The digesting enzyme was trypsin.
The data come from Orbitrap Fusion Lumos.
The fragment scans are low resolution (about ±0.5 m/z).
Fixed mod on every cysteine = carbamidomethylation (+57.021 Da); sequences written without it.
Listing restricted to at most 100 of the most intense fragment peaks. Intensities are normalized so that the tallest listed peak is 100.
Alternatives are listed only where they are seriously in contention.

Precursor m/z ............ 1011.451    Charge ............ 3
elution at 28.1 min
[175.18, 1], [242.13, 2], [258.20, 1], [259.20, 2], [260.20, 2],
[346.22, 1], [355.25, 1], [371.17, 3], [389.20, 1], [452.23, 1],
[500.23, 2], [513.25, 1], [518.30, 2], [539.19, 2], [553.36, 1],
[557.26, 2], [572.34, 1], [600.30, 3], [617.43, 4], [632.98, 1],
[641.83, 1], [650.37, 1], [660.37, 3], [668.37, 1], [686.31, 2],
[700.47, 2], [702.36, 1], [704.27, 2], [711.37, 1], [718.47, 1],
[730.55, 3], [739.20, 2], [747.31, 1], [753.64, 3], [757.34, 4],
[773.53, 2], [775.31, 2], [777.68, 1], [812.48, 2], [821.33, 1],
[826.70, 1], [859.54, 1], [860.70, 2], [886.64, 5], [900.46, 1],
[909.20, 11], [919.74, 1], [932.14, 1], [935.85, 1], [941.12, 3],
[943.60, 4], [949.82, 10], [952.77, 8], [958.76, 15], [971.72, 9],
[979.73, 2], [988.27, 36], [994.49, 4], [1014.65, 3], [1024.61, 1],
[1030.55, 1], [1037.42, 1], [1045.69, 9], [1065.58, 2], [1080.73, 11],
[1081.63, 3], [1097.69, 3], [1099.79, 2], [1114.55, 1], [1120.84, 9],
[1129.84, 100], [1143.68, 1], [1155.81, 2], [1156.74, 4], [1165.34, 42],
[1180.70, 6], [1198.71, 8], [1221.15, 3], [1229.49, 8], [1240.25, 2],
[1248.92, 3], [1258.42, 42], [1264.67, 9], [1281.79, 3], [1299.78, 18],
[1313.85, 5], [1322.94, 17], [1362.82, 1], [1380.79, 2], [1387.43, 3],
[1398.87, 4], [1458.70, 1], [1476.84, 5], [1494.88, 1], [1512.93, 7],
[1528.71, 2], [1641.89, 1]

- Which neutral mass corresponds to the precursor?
  3031.331 Da. Working: subtract the proton mass 1.00728 from the m/z, then multiply by 3.

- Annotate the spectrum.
  371.17 [b4-H2O], 500.23 [b5-H2O], 518.30 [b5], 617.43 [y5], 686.31 [b7-H2O], 730.55 [y6], 753.64 [y20+++], 757.34 [b8-H2O], 775.31 [b8], 860.70 [y14++], 909.20 [y15++], 949.82 [b19-H2O++], 952.77 [y16++], 958.76 [b19++], 971.72 [y8-NH3], 988.27 [y17++], 1045.69 [y18++], 1120.84 [y20-H2O++], 1129.84 [y20++], 1165.34 [y21++], 1198.71 [b13-H2O], 1258.42 [y23++], 1264.67 [y10], 1322.94 [y24++], 1387.43 [y25++], 1476.84 [y12]

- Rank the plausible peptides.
  DGSEEGEAPADASPSRPDFEEEIGKQER
Conf.: very strong, 99%

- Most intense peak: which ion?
  The ion y20++ accounts for m/z 1129.84: the last 20 residues (PADASPSRPDFEEEIGKQER), charge 2+.

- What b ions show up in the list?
  b5, b8 and b19.

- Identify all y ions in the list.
  y5, y6, y10, y12, y14, y15, y16, y17, y18, y20, y21, y23, y24 and y25.